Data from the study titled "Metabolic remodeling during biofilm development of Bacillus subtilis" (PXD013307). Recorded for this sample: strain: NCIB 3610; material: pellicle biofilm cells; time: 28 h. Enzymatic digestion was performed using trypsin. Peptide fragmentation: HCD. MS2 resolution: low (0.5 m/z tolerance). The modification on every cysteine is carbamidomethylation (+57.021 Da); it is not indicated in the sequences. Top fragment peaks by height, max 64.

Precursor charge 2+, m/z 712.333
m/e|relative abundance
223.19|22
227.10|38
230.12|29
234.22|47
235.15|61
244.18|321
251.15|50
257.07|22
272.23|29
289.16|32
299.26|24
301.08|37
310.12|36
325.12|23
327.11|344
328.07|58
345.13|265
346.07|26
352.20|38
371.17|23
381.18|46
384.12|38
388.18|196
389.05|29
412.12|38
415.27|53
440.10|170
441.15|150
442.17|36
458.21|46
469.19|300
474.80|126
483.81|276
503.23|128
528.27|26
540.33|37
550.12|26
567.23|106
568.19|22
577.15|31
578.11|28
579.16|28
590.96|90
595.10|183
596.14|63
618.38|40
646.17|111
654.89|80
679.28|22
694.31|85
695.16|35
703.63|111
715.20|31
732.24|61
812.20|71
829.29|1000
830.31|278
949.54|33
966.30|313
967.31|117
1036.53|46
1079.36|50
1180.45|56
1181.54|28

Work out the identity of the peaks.
y2 +NR = 289.16; y3 +V = 388.18; y4 +D = 503.23; y6 +ND = 732.24; y7 +P = 829.29; y7^2 = 415.27; y8 +H = 966.30; y8^2 = 483.81; y9 +I = 1079.36; y9^2 = 540.33; y10 +T = 1180.45; y10^2 = 590.96; y11^2 +Q = 654.89; b2 +DQ = 244.18; b3 +T = 345.13; b4 +I = 458.21; b5 +H = 595.10; y3-NH3 = 371.17; y6-NH3 = 715.20; y7-NH3 = 812.20; y8-H2O^2 = 474.80; b2-NH3 = 227.10; b3-H2O = 327.11; b4-H2O = 440.10; b5-H2O = 577.15; a5 = 567.23; y3 13C = 389.05; b5 13C = 596.14; y7 13C = 830.31; y8 13C = 967.31; y10 13C = 1181.54

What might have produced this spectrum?
DQTIHPNDDVNR
Chance of being right: 0.99

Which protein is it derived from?
Fumarate hydratase class II (fumC, P07343), residues 123 to 134.